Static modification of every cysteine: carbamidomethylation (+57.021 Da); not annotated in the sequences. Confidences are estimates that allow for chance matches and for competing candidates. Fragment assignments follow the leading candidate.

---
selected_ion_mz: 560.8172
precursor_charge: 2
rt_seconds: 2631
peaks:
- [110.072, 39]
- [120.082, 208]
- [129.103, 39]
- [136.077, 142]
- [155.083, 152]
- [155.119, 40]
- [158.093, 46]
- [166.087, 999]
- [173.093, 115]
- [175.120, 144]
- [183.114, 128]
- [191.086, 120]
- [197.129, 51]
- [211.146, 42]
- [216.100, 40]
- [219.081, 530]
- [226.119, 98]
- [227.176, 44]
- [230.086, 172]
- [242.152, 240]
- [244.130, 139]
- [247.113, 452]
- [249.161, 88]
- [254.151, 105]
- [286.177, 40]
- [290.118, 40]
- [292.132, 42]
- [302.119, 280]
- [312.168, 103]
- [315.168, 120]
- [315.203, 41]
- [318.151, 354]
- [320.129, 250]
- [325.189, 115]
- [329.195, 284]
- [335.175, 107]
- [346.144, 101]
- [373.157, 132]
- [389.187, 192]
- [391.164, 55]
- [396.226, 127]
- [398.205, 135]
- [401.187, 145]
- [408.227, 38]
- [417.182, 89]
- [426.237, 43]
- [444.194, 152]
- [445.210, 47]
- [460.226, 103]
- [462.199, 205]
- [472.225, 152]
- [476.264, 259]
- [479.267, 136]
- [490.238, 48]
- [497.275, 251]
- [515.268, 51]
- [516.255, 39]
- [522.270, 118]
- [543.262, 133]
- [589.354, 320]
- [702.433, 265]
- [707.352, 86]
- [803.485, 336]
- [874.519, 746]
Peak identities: 175.120 y1 +R; 329.195 y3 +PG; 476.264 y4 +F; 589.354 y5 +L; 702.433 y6 +L; 803.485 y7 +T; 874.519 y8 +A; 247.113 b2 +VM[Oxidation]; 318.151 b3 +A; 158.093 y1-NH3; 312.168 y3-NH3; 183.114 b2-CH4SO; 254.151 b3-CH4SO; 401.187 b4-H2O; 286.177 int ATL; 302.119 int M[Oxidation]AT-H2O; 320.129 int M[Oxidation]AT; 120.082 F immonium
Top hit: VM[Oxidation]ATLLFPGR [0.99]
PTMs: oxidation on M2 | Chemical formula: C51H85N13O13S | Precursor error: +7.8 ppm | Intensity explained: 43% | Bond coverage: 7 of 9 | Source protein: Methylthioribulose-1-phosphate dehydratase (APIP, Q96GX9) | Protein's organism: Homo sapiens | Observed mass: 1119.620 Da | Stretches of unproven order: V1-M2, P8-G9

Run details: Biological source: Homo sapiens. Fragmented using HCD.